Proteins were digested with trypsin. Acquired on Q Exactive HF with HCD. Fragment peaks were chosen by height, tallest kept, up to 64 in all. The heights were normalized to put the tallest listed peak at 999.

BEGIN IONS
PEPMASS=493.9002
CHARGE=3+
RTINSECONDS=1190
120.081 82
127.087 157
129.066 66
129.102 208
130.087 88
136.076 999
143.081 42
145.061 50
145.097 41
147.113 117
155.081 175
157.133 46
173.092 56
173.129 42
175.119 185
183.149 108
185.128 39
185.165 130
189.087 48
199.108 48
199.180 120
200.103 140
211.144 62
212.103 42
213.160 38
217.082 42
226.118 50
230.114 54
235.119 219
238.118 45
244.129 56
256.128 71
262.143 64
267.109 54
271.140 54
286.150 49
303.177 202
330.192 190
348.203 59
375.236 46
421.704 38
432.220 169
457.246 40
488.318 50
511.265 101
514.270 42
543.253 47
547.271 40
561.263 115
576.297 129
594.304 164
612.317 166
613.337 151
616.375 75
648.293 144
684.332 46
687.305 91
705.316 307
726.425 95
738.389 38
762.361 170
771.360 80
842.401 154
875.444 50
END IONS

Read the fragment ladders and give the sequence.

Taking the precursor at m/z 493.9002 with its charge of 3+, we get a neutral mass of 1478.679 Da.

Stepping through the y ions from the C-terminus, beginning from water plus a proton (19.018):
y1 175.119: +156.101 = R
y2 303.177: +128.058 = Q
y3 432.220: +129.043 = E
y4 561.263: +129.043 = E
y5 648.293: +87.030 = S
y6 705.316: +57.023 = G
Spacing between the final y ion and MH+: 774.37 = a gap, left open

Start at 1.007 (a proton) and follow the b series from the N-terminus:
b2 235.119: +234.112 = a gap that could be A + Y, or F + S, or H + P
b3 348.203: +113.084 = L/I
b4 511.265: +163.062 = Y
b5 612.317: +101.052 = T

Joining the ladders at b 612.317 and y 705.316: 163.06 = Y

Combined: [234.112]LYTYGSEEQR. These steps give only the mass of each gap. Leu and Ile weigh the same, so both are written L.

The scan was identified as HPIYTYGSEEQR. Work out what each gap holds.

234.112: HP, 234.112 by calculation
The peptide's calculated mass is 1478.679 Da.

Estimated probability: 99%
Marked peaks: 175.119 [y1], 303.177 [y2], 432.220 [y3], 561.263 [y4], 648.293 [y5], 705.316 [y6], 235.119 [b2], 348.203 [b3], 511.265 [b4], 612.317 [b5], 286.150 [y2-NH3], 543.253 [y4-H2O], 687.305 [y6-H2O], 330.192 [b3-H2O], 594.304 [b5-H2O], 145.061 [GS internal], 183.149 [PI-CO internal], 189.087 [SE-CO internal], 211.144 [PI internal], 217.082 [SE internal], 136.076 [immonium Y]